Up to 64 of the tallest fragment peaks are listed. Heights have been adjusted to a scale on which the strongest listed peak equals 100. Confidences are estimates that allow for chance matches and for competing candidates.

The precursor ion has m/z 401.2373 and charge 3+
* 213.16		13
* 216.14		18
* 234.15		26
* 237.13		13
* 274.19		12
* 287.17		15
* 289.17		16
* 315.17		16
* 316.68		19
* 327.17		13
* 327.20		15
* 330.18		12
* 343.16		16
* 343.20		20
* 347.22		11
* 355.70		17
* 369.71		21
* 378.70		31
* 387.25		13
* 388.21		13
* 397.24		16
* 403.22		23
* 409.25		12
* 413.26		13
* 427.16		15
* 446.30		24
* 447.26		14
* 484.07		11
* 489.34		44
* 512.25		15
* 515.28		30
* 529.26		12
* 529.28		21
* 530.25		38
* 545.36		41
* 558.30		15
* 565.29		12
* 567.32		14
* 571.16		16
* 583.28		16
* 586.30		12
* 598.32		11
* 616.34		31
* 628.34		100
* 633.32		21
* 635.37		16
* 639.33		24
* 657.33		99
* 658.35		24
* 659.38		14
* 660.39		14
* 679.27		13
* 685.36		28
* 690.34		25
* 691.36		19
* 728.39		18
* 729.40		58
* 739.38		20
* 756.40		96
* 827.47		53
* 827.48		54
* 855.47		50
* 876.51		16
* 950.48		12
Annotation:
  216.14 y2-H2O
  234.15 y2
  343.16 int DGAV
  347.22 y3
  369.71 b7-H2O++
  378.70 b7++
  446.30 y4
  512.25 b4-NH3
  529.28 b4
  545.36 y5
  558.30 a5
  586.30 b5
  639.33 b6-H2O
  657.33 b6
  739.38 b7-NH3
  756.40 b7
  827.47 a8
  855.47 b8
Possible sequences: {"RKEDGAVVISK": 0.99}
Calculated mass: 1200.6826 Da
Mass error: +6.2 ppm
Explained intensity: 38%
Bond coverage: 6 of 10
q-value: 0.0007
Neutral mass: 1200.690 Da
Order taken from the database: R1-D4, S10-K11

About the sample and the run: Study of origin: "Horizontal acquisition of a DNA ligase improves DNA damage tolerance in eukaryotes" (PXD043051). The sample material stems from Adineta vaga. The sample: material: whole animal soluble protein extract. Proteolytic enzyme: trypsin. MS used: timsTOF Pro.